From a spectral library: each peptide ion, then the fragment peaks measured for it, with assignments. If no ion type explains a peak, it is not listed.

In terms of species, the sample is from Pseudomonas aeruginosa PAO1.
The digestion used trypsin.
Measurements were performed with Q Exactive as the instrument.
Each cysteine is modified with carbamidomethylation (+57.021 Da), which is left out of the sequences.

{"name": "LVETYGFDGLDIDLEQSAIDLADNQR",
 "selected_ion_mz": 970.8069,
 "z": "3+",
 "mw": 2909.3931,
 "mz": [201.123, 213.159, 229.117, 243.132, 303.176, 342.201, 344.143, 417.220, 443.251, 532.246, 588.301, 603.282, 606.803, 716.366, 810.402, 831.393, 925.422, 944.478, 982.450, 1015.511, 1077.526, 1095.524, 1102.545, 1210.554, 1213.577, 1230.607, 1323.654, 1359.647, 1438.673],
 "RelativeIntensity": [12, 17, 11, 5, 9, 12, 7, 24, 8, 32, 9, 44, 4, 42, 9, 100, 4, 67, 4, 34, 4, 9, 50, 15, 14, 18, 4, 14, 14],
 "annotation": ["internal-VE-CO", "b_2", "internal-VE", "internal-LE", "y_2", "b_3", "internal-DID", "y_3", "b_4", "y_4", "b_5-H2O", "y_5", "y_11-H2O++", "y_6", "b_7", "y_7", "b_8", "y_8", "b_9", "y_9", "b_10-H2O", "b_10", "y_10", "b_11", "y_11-NH3", "y_11", "b_12", "y_12", "b_13"]}
ID confidence: firm, 99%

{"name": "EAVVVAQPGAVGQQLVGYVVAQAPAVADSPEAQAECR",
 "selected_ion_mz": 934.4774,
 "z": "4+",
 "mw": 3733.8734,
 "mz": [268.165, 299.171, 300.154, 335.150, 399.223, 454.227, 480.283, 480.713, 498.291, 535.227, 569.330, 663.286, 697.387, 734.315, 750.837, 922.501, 960.416, 1021.575, 1047.449, 1162.478, 1233.517, 1332.582, 1500.671, 1571.717],
 "RelativeIntensity": [14, 23, 32, 15, 60, 15, 13, 24, 38, 18, 28, 18, 52, 17, 22, 14, 92, 14, 47, 52, 55, 21, 100, 22],
 "annotation": ["internal-PAV", "internal-VAQ", "b_3", "y_2", "b_4", "internal-PAVAD", "b_5-H2O", "y_8++", "b_5", "y_4", "b_6", "y_5", "b_7", "y_6", "y_14++", "b_10", "y_8", "b_11", "y_9", "y_10", "y_11", "y_12", "y_14", "y_15"]}
ID confidence: firm, 99%

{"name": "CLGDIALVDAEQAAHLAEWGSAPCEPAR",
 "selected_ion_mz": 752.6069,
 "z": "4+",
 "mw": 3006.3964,
 "mz": [246.127, 274.121, 286.139, 331.141, 343.208, 365.170, 400.689, 446.169, 472.249, 531.258, 559.255, 630.289, 632.281, 729.334, 743.374, 800.370, 842.442, 887.399, 939.458, 944.422, 957.472, 1083.494, 1130.506],
 "RelativeIntensity": [16, 7, 3, 5, 12, 36, 3, 14, 5, 5, 8, 13, 11, 100, 12, 9, 6, 11, 4, 13, 3, 4, 4],
 "annotation": ["a_2", "b_2", "internal-LGD", "b_3", "y_3", "y_6++", "y_7++", "b_4", "y_4", "a_5", "b_5", "b_6", "y_5", "y_6", "b_7", "y_7", "b_8", "y_8", "b_18++", "y_9", "b_9", "y_20++", "y_10"]}
ID confidence: firm, 99%

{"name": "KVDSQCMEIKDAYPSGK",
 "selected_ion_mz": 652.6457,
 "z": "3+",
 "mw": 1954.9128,
 "mz": [136.075, 147.112, 204.134, 343.199, 388.219, 478.228, 489.764, 622.314, 646.968, 718.314, 737.345, 807.357, 864.884, 914.409, 978.392, 1091.473],
 "RelativeIntensity": [21, 11, 31, 9, 100, 11, 11, 26, 30, 11, 59, 26, 63, 30, 27, 20],
 "annotation": ["imm. Y", "y_1", "y_2", "b_3", "y_4", "internal-KDAY", "y_9++", "y_6", "prec-NH3+++", "b_6", "y_7", "y_14++", "y_15++", "y_16++", "b_8", "b_9"]}
ID confidence: firm, 99%

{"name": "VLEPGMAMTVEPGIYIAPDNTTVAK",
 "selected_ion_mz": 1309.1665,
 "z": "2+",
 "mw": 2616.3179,
 "mz": [218.151, 357.158, 488.199, 589.244, 627.312, 633.349, 698.350, 827.426, 829.396, 845.433, 912.430, 916.471, 1011.492, 1029.537, 1138.550, 1158.541, 1192.625, 1442.762, 1459.777, 1570.800, 1588.817, 1687.888, 1788.955, 1919.972, 1920.971, 1991.029, 1992.018],
 "RelativeIntensity": [5, 14, 18, 11, 5, 12, 12, 5, 7, 74, 6, 45, 5, 22, 5, 13, 24, 5, 100, 12, 36, 19, 21, 14, 22, 6, 11],
 "annotation": ["y_2", "internal-PGMA", "internal-PGMAM", "internal-PGMAMT", "b_6", "y_6", "b_7", "y_8-H2O", "b_8", "y_8", "b_9-H2O", "y_9", "b_10-H2O", "y_10", "y_22++", "b_11", "y_11", "y_14-NH3", "y_14", "y_15-H2O", "y_15", "y_16", "y_17", "y_18", "y_18 iso1", "y_19", "y_19 iso1"]}
ID confidence: firm, 99%